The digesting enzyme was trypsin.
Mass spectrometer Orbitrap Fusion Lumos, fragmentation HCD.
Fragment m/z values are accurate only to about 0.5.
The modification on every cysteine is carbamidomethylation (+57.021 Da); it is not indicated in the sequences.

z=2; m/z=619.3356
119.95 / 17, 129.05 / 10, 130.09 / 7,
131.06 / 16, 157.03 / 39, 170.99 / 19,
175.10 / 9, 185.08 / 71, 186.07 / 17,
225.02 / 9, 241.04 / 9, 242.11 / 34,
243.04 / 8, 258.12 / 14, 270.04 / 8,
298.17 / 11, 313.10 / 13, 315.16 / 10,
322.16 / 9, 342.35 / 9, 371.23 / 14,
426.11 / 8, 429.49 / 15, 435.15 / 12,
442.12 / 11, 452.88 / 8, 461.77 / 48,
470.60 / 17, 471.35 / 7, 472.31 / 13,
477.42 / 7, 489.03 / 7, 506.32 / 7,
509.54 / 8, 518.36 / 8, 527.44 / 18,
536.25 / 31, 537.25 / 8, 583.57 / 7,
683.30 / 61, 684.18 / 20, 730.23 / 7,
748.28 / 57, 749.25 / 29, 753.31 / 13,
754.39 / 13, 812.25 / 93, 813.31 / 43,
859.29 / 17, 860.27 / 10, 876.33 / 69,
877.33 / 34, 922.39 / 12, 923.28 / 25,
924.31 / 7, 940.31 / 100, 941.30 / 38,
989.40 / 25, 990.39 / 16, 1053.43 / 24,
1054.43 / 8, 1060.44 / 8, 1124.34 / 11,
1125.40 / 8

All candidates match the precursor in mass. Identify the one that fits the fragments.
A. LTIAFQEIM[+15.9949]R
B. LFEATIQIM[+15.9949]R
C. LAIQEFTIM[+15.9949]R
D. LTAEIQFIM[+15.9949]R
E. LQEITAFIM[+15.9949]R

It is C, LAIQEFTIM[+15.9949]R.

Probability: 0.99
Peak identities: 175.10 is y_1 +R; 322.16 is y_2 +M[+15.9949]; 435.15 is y_3 +I; 536.25 is y_4 +T; 683.30 is y_5 +F; 342.35 is y_5^2; 812.25 is y_6 +E; 940.31 is y_7 +Q; 470.60 is y_7^2; 1053.43 is y_8 +I; 527.44 is y_8^2; 185.08 is b_2 +LA; 298.17 is b_3 +I; 426.11 is b_4 +Q; 922.39 is y_7-H2O; 157.03 is a_2; 270.04 is a_3; 119.95 is imm F; 684.18 is y_5+i; 813.31 is y_6+i; 941.30 is y_7+i; 1054.43 is y_8+i